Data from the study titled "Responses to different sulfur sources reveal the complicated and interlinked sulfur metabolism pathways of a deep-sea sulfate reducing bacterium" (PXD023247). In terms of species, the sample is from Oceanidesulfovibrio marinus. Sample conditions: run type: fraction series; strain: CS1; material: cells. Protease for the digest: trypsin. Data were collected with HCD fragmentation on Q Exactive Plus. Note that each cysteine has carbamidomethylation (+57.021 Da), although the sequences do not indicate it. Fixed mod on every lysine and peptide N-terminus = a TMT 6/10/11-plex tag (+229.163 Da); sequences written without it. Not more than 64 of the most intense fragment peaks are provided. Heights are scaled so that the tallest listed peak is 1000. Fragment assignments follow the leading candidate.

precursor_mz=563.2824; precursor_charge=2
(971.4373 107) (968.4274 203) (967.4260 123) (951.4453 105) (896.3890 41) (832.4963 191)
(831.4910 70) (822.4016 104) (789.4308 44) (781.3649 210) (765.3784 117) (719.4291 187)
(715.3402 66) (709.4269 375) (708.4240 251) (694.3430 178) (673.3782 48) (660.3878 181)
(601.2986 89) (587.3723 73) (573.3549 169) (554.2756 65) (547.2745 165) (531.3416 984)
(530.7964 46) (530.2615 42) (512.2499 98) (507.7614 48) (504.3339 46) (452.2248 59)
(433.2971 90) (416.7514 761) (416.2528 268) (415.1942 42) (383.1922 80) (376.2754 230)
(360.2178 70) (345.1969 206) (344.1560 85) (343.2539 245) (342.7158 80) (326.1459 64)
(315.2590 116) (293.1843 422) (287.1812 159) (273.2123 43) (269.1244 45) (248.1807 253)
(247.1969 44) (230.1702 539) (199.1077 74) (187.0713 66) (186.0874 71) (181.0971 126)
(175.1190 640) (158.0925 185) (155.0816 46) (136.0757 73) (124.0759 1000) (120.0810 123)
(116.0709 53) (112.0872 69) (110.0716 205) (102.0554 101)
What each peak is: 175.1190 [y1]; 781.3649 [y7]; 345.1969 [b1]; 547.2745 [b3]; 694.3430 [b4]; 765.3784 [b5]; 822.4016 [b6]; 951.4453 [b7]; 158.0925 [y1-NH3]; 344.1560 [y3-NH3]; 415.1942 [y4-NH3]; 554.2756 [p-H2O++]; 102.0554 [immonium E]; 112.0872 [immonium R-NH3]; 120.0810 [immonium F]; 230.1702 [cleaved tag]
Best candidate: DAMFAGER - 0.99
Modifications: only the fixed ones
Elemental formula: C45[13C]4H77N12[15N]O15S
Monoisotopic mass: 1124.5487 Da
Mass error: +1.3 ppm
Explained intensity: 26%
Cleavages seen: 6 of 7
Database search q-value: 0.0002
Organism: Oceanidesulfovibrio marinus